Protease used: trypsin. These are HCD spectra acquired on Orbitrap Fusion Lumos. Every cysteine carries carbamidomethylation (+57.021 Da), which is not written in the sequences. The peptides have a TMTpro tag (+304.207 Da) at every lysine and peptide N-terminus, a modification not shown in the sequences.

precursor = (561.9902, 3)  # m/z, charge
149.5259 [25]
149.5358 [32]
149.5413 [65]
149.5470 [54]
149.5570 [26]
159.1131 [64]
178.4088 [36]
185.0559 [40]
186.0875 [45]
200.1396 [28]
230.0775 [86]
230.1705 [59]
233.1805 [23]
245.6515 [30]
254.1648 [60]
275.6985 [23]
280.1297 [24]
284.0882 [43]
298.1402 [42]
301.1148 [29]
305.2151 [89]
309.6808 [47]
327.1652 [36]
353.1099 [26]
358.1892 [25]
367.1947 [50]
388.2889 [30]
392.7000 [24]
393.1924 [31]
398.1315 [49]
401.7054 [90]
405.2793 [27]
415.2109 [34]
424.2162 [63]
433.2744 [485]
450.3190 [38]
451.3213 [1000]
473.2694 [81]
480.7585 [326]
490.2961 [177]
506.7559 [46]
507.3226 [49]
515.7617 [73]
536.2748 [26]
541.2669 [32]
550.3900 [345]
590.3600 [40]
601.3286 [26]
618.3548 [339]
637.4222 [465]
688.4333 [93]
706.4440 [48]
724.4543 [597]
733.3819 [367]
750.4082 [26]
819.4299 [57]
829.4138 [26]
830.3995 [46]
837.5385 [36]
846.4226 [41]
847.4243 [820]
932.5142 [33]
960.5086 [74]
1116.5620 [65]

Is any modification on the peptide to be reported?
Modifications to report: none.

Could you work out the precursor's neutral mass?
Computed: 1682.949 Da. Method: (m/z − 1.00728) × 3.

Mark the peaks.
186.0875 -> GQ internal | 230.0775 -> DN internal | 275.6985 -> y2++ | 301.1148 -> GQD internal | 305.2151 -> whole tag | 405.2793 -> a1 | 433.2744 -> b1 | 451.3213 -> y1 | 473.2694 -> b2-NH3 | 490.2961 -> b2 | 550.3900 -> y2 | 590.3600 -> a3 | 601.3286 -> b3-NH3 | 618.3548 -> b3 | 637.4222 -> y3 | 706.4440 -> y4-H2O | 724.4543 -> y4 | 733.3819 -> b4 | 819.4299 -> a5 | 829.4138 -> b5-H2O | 830.3995 -> b5-NH3 | 837.5385 -> y5 | 847.4243 -> b5 | 932.5142 -> a6 | 960.5086 -> b6 | 1116.5620 -> b8-H2O

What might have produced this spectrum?
QGQDNLSSVK
Confidence in the match: 99%
Competing matches: -

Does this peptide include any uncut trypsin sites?
None were missed.

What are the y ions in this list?
y1, y2, y3, y4 and y5.

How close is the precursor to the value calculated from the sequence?
The mass error is +2.3 ppm, as the calculated m/z is 561.9889.

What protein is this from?
Endoplasmic reticulum resident protein 29 (ERP29, P30040), residues 183 to 192.